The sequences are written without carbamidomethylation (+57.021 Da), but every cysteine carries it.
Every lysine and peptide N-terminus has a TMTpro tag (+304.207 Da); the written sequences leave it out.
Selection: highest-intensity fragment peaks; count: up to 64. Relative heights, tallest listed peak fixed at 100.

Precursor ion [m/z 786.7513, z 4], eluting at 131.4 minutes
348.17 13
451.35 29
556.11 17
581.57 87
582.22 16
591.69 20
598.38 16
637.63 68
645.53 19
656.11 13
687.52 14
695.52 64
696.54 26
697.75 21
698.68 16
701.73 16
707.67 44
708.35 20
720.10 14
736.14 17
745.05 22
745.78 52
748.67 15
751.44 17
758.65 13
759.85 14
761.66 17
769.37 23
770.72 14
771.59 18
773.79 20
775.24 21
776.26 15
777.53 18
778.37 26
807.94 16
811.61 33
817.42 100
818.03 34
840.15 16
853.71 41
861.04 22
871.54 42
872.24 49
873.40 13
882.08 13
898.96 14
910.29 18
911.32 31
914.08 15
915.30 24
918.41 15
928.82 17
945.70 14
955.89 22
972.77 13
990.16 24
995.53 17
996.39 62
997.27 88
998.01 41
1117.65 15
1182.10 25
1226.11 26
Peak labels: 451.35: y1, 556.11: b4(2+), 591.69: b5(2+), 598.38: y2, 637.63: b9(3+), 695.52: y3, 696.54: y3 iso1, 707.67: b11(3+), 817.42: b14(3+), 871.54: b7(2+), 911.32: y5 or b8-H2O(2+), 918.41: y11(2+), 955.89: b9(2+), 1117.65: b12(2+)
Call: KIFLAQKPAPLLESPFK
Reliability: 98%
Mods: only the fixed ones; Formula: C126[13C]28H251N25[15N]8O34; Explained intensity: 30%; Taxon: Homo sapiens; Residues the ladder does not order: K1-L4, P8-A9, P10-L11, E13-S14

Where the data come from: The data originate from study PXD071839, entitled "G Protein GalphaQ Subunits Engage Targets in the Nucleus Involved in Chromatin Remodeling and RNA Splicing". Organism(s): Homo sapiens. The sample: strain: HEK293A; material: cells; extract: streptavidin pulldown of biotinylated proteins; multiplexed conditions: Galphaq(Q209L)-TurboID, Galphaq(wild type)-TurboID, TurboID-CaaX control. Proteins were cut into peptides with trypsin. The mass spectrometer used was Orbitrap Fusion, with CID as the fragmentation method. Fragments were measured at unit resolution, so match them within 0.5 m/z.